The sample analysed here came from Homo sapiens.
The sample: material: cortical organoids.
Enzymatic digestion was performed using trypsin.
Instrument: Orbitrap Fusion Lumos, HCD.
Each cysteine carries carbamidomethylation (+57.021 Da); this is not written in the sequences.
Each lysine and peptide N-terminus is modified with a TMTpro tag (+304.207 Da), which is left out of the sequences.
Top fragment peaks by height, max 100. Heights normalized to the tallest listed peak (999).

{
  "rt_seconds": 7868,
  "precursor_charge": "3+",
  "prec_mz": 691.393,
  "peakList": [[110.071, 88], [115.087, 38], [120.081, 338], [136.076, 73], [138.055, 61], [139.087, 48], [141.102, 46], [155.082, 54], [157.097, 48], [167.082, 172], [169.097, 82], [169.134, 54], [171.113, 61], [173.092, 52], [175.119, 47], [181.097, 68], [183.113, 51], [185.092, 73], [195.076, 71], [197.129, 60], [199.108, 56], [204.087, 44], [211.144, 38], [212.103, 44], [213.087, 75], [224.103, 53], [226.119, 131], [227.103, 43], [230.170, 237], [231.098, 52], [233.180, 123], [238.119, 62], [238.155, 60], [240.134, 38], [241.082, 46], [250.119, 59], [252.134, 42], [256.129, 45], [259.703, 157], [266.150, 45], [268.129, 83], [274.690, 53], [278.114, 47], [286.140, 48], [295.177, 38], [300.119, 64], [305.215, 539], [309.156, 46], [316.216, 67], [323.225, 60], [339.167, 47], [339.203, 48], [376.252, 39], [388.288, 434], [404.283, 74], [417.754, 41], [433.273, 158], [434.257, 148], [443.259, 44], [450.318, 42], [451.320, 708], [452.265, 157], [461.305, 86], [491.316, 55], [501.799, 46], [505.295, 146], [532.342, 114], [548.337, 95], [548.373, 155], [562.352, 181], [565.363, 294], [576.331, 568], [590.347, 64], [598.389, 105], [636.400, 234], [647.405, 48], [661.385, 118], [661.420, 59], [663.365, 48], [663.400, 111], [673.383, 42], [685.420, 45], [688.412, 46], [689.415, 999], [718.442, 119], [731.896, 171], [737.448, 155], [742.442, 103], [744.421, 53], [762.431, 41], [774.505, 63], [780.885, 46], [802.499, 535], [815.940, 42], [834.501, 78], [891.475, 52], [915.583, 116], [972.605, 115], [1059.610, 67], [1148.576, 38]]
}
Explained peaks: 689.415: b4, 451.320: y1, 576.331: b3, 305.215: intact tag, 802.499: b5, 565.363: y2, 636.400: y3, 452.265: y6-H3PO4 2+, 737.448: y4, 434.257: b1, 505.295: b2, 915.583: b6, 972.605: b7, 548.337: a3, 834.501: y5, 1059.610: y8-H3PO4, 774.505: a5, 661.420: a4, 501.799: y7-H3PO4 2+, 417.754: y5 2+
Potential peptides:
  EAALILGVS[Phospho]PTANK	99%
Modified residues: phosphorylation on S9; Elemental formula: C77[13C]14H157N18[15N]4O29P; Calculated mass: 2071.1576 Da; Intensity explained: 45%; Protein: Mitochondrial import inner membrane translocase subunit TIM14 (DNAJC19, Q96DA6); Organism: Homo sapiens; Precursor neutral mass: 2071.157 Da; Stretches of unproven order: V8-S9